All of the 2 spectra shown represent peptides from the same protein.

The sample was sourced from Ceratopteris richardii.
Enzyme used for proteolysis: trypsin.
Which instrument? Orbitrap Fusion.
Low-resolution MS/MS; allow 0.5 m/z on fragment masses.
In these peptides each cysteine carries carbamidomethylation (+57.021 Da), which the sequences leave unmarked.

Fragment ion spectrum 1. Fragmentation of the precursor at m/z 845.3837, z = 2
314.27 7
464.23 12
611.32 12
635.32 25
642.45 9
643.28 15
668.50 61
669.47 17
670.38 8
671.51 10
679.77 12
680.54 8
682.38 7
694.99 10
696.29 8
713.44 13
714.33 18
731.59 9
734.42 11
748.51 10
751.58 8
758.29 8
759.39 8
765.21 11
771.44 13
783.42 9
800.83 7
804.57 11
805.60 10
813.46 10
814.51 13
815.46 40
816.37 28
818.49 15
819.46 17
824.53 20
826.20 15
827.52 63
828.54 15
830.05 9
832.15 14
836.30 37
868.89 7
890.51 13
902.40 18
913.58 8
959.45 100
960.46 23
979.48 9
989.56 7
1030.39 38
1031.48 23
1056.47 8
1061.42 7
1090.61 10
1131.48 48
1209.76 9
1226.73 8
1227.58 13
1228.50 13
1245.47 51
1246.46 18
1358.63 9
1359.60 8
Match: MSILNTAGSGM(ox)FSSDR 99%
Peak identities: 464.23 y4, 611.32 y5, 758.29 y6, 815.46 y7, 902.40 y8, 959.45 y9, 1030.39 y10, 1131.48 y11, 1245.47 y12, 1358.63 y13, 679.77 y13++, 1228.50 y12-NH3, 314.27 b3-H2O, 643.28 b6-NH3, 713.44 b7-H2O, 714.33 b7-NH3, 1061.42 b11-H2O, 836.30 prec-H2O++, 960.46 y9 isotope, 1031.48 y10 isotope, 1246.46 y12 isotope, 1359.60 y13 isotope

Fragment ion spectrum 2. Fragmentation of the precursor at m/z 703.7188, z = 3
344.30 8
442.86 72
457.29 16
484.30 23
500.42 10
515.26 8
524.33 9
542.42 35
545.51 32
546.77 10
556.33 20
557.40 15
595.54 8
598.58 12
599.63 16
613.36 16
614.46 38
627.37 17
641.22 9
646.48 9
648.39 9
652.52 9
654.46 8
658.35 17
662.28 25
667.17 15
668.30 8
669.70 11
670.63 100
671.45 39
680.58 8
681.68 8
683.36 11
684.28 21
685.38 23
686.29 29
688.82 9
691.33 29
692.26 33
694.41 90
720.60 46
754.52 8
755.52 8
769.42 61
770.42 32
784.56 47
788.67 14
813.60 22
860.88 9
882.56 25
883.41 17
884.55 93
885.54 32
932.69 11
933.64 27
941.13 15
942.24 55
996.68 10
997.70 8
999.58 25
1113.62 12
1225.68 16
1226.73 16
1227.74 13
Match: LITDVGAVINNDPEIGDLLK 99%
Peak identities: 545.51 y5, 658.35 y6, 884.55 y8, 442.86 y8++, 999.58 y9, 500.42 y9++, 1113.62 y10, 614.46 y11++, 720.60 y13++, 784.56 y15++, 942.24 y18++, 542.42 b5, 769.42 b8, 882.56 b9, 996.68 b10, 1225.68 b12, 613.36 b12++, 524.33 b5-H2O, 670.63 b7 or y12++, 770.42 b8 isotope, 883.41 b9 isotope, 885.54 y8 isotope

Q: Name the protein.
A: Alpha-1,4 glucan phosphorylase (KP509_11G073600, A0A8T2TR40).

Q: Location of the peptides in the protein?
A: LITDVGAVINNDPEIGDLLK (752-771), MSILNTAGSGMFSSDR (931-946).

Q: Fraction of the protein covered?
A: 4%, that is 36 of 964 residues.